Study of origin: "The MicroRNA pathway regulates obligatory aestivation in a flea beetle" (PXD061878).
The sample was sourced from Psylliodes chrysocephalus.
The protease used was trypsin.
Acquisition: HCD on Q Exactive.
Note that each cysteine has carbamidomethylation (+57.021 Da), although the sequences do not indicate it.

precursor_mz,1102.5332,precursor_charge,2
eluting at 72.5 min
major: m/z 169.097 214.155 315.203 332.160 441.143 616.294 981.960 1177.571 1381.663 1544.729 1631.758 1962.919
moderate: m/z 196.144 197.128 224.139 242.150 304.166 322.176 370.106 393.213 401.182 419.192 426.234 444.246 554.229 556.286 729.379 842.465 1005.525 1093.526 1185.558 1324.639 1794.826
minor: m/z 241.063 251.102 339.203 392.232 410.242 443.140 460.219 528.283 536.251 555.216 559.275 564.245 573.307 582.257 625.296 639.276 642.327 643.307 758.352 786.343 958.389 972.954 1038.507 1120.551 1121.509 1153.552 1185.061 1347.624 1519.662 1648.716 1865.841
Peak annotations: 315.203 -> y_3+, 444.246 -> y_4+, 559.275 -> y_5+, 616.294 -> y_6+, 729.379 -> y_7+, 842.465 -> y_8+, 1005.525 -> y_9+, 1120.551 -> y_10+, 1177.571 -> y_11+, 1324.639 -> y_12+, 1381.663 -> y_13+, 1544.729 -> y_14+, 1631.758 -> y_15+, 1794.826 -> y_16+, 1962.919 -> y_18+, 981.960 -> y_18++, 1038.507 -> y_19++, 242.150 -> b_2+, 339.203 -> b_3+, 410.242 -> b_4+, 573.307 -> b_5+, 426.234 -> y_4-H2O+, 972.954 -> y_18-H2O++, 224.139 -> b_2-H2O+, 322.176 -> b_3-NH3+, 392.232 -> b_4-H2O+, 393.213 -> b_4-NH3+, 642.327 -> b_6-H2O+, 643.307 -> b_6-NH3+, 214.155 -> a_2+, 1093.526 -> prec-H2O++, 169.097 -> internal PA, 251.102 -> internal YS, 332.160 -> internal PAY, 419.192 -> internal PAYS, 582.257 -> internal PAYSY, 639.276 -> internal PAYSYG
ID: QLPAYSYGFGDYLLGDEPAK
Certainty: 99%
Alternative assignments: none
Precursor error: +2.0 ppm | Taxon: Psylliodes chrysocephalus | Neutral mass: 2203.052 Da